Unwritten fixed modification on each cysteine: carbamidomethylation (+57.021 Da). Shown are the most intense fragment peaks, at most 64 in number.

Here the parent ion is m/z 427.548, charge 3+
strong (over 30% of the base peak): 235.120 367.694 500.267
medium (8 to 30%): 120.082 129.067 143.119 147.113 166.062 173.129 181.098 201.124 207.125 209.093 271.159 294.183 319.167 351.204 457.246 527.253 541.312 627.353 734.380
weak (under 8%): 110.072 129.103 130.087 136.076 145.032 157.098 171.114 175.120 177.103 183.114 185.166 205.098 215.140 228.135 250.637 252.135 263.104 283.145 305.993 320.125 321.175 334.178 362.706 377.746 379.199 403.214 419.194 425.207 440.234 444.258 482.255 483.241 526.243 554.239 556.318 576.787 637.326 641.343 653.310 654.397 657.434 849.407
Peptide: GAVGFDPHPPMR
Match probability: 99%
Chemical formula: C57H85N17O15S
Explained intensity: 59%
Source protein: Transducin-like enhancer protein 3 (TLE3, Q04726)
Protein positions: 419-430
Order not fixed by the main ion series: G1-A2, G4-F5, P10-M11
Ions assigned: 175.120 -> y1; 403.214 -> y3; 500.267 -> y4; 250.637 -> y4 2+; 637.326 -> y5; 319.167 -> y5 2+; 734.380 -> y6; 367.694 -> y6 2+; 849.407 -> y7; 425.207 -> y7 2+; 527.253 -> y9 2+; 576.787 -> y10 2+; 129.067 -> b2; 228.135 -> b3; 482.255 -> y4-H2O; 483.241 -> y4-NH3; 129.103 -> int(VG-CO); 143.119 -> int(AV-CO); 157.098 -> int(VG); 171.114 -> int(AV); 177.103 -> int(GF-CO); 205.098 -> int(GF); 207.125 -> int(PH-CO); 235.120 -> int(PH); 263.104 -> int(FD); 320.125 -> int(GFD); 419.194 -> int(VGFD); 110.072 -> Imm-H; 120.082 -> Imm-F

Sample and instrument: Material from Homo sapiens was analysed. MS/MS fragmentation: HCD.